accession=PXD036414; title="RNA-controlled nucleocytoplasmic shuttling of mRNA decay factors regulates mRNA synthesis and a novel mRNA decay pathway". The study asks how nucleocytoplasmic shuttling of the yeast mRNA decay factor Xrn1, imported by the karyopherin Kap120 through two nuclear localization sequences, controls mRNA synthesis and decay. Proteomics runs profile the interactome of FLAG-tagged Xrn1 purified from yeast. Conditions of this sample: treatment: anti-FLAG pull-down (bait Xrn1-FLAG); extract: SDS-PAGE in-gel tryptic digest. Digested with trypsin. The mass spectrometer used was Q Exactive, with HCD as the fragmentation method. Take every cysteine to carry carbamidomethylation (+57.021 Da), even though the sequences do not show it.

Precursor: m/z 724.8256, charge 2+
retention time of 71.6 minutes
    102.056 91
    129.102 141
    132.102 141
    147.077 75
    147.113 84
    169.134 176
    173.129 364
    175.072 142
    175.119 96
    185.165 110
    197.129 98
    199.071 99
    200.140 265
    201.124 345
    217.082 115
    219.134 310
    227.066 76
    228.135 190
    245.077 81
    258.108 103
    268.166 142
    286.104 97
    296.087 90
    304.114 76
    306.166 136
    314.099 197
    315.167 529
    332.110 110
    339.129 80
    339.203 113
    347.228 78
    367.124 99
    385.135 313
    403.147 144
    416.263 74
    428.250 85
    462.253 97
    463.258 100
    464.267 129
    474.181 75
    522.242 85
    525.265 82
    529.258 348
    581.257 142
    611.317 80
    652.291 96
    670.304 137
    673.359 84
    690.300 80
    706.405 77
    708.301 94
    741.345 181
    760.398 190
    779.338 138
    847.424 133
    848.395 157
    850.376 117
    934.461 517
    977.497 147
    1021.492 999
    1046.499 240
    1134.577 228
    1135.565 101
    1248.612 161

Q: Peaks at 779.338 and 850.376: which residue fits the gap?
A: The separation is 71.038, consistent with alanine (A) at residue mass 71.037.

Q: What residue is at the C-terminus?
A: The residue is leucine or isoleucine (L/I).

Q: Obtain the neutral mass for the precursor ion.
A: From (m/z − 1.00728) × 2 we get 1447.637 Da.

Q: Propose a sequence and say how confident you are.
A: EDSAPVAAGESESSL
Probability: 99%

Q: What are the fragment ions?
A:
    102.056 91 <a1>
    129.102 141 <unknown>
    132.102 141 <y1>
    147.077 75 <unknown>
    147.113 84 <unknown>
    169.134 176 <unknown>
    173.129 364 <unknown>
    175.072 142 <unknown>
    175.119 96 <unknown>
    185.165 110 <unknown>
    197.129 98 <unknown>
    199.071 99 <unknown>
    200.140 265 <unknown>
    201.124 345 <y2-H2O>
    217.082 115 <a2>
    219.134 310 <y2>
    227.066 76 <b2-H2O>
    228.135 190 <unknown>
    245.077 81 <b2>
    258.108 103 <int. AGE>
    268.166 142 <int. APV>
    286.104 97 <unknown>
    296.087 90 <unknown>
    304.114 76 <a3>
    306.166 136 <y3>
    314.099 197 <b3-H2O>
    315.167 529 <unknown>
    332.110 110 <b3>
    339.129 80 <unknown>
    339.203 113 <int. APVA>
    347.228 78 <unknown>
    367.124 99 <unknown>
    385.135 313 <b4-H2O>
    403.147 144 <b4>
    416.263 74 <unknown>
    428.250 85 <unknown>
    462.253 97 <unknown>
    463.258 100 <unknown>
    464.267 129 <unknown>
    474.181 75 <unknown>
    522.242 85 <y5>
    525.265 82 <int. PVAAGE>
    529.258 348 <unknown>
    581.257 142 <b6-H2O>
    611.317 80 <unknown>
    652.291 96 <b7-H2O>
    670.304 137 <b7>
    673.359 84 <unknown>
    690.300 80 <y7-H2O>
    706.405 77 <unknown>
    708.301 94 <y7>
    741.345 181 <b8>
    760.398 190 <unknown>
    779.338 138 <y8>
    847.424 133 <unknown>
    848.395 157 <unknown>
    850.376 117 <y9>
    934.461 517 <unknown>
    977.497 147 <unknown>
    1021.492 999 <unknown>
    1046.499 240 <y11>
    1134.577 228 <unknown>
    1135.565 101 <unknown>
    1248.612 161 <unknown>

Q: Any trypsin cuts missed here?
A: Missed sites: 0.